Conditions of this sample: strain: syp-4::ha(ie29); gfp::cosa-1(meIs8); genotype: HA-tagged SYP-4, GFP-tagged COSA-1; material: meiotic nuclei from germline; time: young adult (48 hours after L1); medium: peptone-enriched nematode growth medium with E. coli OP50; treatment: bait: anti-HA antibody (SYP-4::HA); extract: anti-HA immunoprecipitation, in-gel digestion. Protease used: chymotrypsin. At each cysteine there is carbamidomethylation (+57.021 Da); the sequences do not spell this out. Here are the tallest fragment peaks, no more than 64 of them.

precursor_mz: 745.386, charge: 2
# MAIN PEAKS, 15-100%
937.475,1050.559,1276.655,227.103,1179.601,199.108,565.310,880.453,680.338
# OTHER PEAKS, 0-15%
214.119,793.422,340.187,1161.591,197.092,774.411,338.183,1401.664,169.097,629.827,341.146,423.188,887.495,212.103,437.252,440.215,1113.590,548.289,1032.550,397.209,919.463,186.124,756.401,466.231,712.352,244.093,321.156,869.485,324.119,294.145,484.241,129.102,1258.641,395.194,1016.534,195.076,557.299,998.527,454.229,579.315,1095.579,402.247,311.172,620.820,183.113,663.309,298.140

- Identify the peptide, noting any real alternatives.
  VNPELGSIDQVRY - high

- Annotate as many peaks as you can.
    186.124 a2
  197.092 b2-NH3
  199.108 internal PE-CO
  212.103 internal NP
  214.119 b2
  227.103 internal PE
  244.093 internal DQ
  294.145 b3-NH3
  311.172 b3
  321.156 y2-NH3
  338.183 y2
  340.187 internal PEL
  341.146 internal NPE
  397.209 internal PELG
  423.188 b4-NH3
  437.252 y3
  440.215 b4
  454.229 internal NPEL
  484.241 internal PELGS
  548.289 y4-NH3
  565.310 y4
  629.827 y11-H2O^2+
  663.309 y5-NH3
  680.338 y5
  793.422 y6
  880.453 y7
  919.463 y8-H2O
  937.475 y8
  1032.550 y9-H2O
  1050.559 y9
  1161.591 y10-H2O
  1179.601 y10
  1258.641 y11-H2O
  1276.655 y11